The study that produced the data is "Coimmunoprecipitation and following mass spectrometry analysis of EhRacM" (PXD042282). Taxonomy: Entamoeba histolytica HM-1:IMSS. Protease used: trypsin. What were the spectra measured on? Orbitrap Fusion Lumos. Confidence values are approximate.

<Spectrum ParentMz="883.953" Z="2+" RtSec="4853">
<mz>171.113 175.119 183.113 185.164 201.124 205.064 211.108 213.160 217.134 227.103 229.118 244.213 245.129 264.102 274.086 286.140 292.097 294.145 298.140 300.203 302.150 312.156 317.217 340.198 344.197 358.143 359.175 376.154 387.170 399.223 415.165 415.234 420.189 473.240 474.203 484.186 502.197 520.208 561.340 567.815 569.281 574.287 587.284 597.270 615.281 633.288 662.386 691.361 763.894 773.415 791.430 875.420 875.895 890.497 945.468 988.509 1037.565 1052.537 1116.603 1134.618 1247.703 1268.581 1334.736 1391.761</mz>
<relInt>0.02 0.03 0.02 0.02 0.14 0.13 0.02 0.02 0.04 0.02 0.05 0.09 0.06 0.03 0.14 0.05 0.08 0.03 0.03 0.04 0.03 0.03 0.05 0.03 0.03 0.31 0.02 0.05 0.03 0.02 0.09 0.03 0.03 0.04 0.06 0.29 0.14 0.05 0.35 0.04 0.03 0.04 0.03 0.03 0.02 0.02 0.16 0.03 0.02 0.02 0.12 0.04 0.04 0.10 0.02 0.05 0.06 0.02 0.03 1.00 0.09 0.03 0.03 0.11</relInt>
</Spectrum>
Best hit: EVM[Oxidation]GSLPFVETPFGLK 0.99
Mods: oxidation on M3
Elemental formula: C82H127N17O24S
Monoisotopic mass: 1765.8961 Da
Matched intensity: 75%
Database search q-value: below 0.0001
Species: Entamoeba histolytica
Neutral mass: 1765.891 Da
Matched peaks: 317.217 y3, 561.340 y5, 662.386 y6, 791.430 y7, 890.497 y8, 1037.565 y9, 1134.618 y10, 567.815 y10^2, 1247.703 y11, 1334.736 y12, 1391.761 y13, 229.118 b2, 376.154 b3, 520.208 b5, 633.288 b6, 773.415 y7-H2O, 1116.603 y10-H2O, 211.108 b2-H2O, 312.156 b3-CH4SO, 358.143 b3-H2O, 415.165 b4-H2O, 502.197 b5-H2O, 615.281 b6-H2O, 201.124 a2, 171.113 internal GL, 205.064 internal M[Oxidation]G, 217.134 internal PF-CO, 245.129 internal PF, 274.086 internal M[Oxidation]GS-H2O, 292.097 internal M[Oxidation]GS, 302.150 internal PFG, 344.197 internal PFV, 415.234 internal PFGL, 473.240 internal PFVE, 574.287 internal PFVET